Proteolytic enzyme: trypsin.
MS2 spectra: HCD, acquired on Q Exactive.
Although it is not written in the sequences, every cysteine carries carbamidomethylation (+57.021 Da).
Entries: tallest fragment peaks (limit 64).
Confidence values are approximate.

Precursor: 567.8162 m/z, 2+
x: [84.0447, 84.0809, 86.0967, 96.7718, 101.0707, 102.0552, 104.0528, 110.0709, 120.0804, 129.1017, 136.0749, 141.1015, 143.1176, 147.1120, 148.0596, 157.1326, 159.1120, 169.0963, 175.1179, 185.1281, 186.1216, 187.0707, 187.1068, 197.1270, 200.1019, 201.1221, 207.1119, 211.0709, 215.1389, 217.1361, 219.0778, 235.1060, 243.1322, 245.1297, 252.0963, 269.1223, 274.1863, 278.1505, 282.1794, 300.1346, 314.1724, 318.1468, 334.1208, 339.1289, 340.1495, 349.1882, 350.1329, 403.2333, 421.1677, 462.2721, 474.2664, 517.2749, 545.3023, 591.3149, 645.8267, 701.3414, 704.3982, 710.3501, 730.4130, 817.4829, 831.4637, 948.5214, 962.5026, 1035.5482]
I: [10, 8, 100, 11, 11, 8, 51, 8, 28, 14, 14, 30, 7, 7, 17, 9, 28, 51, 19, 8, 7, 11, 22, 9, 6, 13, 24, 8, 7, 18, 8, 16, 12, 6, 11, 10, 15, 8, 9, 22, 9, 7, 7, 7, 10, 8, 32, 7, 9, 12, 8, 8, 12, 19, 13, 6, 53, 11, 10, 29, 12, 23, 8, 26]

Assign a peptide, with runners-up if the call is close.
1) VSMILELAMK - 99%

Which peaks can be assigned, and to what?
84.0447 (imm E-H2O), 84.0809 (imm K-NH3), 86.0967 (imm L/I), 102.0552 (imm E), 104.0528 (imm M), 129.1017 (y(1)-H2O), 147.1120 (y(1)), 157.1326 (int. LA-CO), 159.1120 (a(2)), 169.0963 (b(2)-H2O), 185.1281 (int. LA), 187.1068 (b(2)), 215.1389 (int. LE-CO), 217.1361 (int. MI-CO), 219.0778 (int. SM), 243.1322 (int. LE), 245.1297 (int. MI), 278.1505 (y(2)), 300.1346 (b(3)-H2O), 318.1468 (b(3)), 349.1882 (y(3)), 462.2721 (y(4)), 591.3149 (y(5)), 704.3982 (y(6)), 817.4829 (y(7)), 948.5214 (y(8)), 1035.5482 (y(9))

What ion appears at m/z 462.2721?
The annotation at m/z 462.2721 is y(4), which stands for the last 4 residues (LAMK), charge 1+.

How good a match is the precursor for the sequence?
Theoretical m/z = 567.8167, thus error = -0.9 ppm.

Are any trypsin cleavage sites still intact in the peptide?
No.

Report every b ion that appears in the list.
b2 and b3.